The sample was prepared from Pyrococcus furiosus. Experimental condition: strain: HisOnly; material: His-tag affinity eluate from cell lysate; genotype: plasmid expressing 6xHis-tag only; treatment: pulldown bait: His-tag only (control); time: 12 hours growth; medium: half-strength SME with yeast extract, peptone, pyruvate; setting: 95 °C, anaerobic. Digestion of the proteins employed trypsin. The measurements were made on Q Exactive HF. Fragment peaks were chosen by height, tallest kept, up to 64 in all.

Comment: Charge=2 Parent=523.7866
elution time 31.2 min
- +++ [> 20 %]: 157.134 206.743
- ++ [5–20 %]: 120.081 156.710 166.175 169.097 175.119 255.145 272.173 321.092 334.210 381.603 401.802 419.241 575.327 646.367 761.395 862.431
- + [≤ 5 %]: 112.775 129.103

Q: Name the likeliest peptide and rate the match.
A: ALTDAGVFPR
ID confidence: 99%

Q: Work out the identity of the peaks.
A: 175.12 is y1; 272.17 is y2; 419.24 is y3; 575.33 is y5; 646.37 is y6; 761.40 is y7; 255.15 is y2-NH3; 157.13 is a2; 120.08 is F immonium

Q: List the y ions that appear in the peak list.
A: y1, y2, y3, y5, y6 and y7.

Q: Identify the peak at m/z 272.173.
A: The peak at m/z 272.173 is y2: the last 2 residues (PR), charge 1+.

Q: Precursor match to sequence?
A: The computed m/z is 523.7851; the error is therefore +2.9 ppm.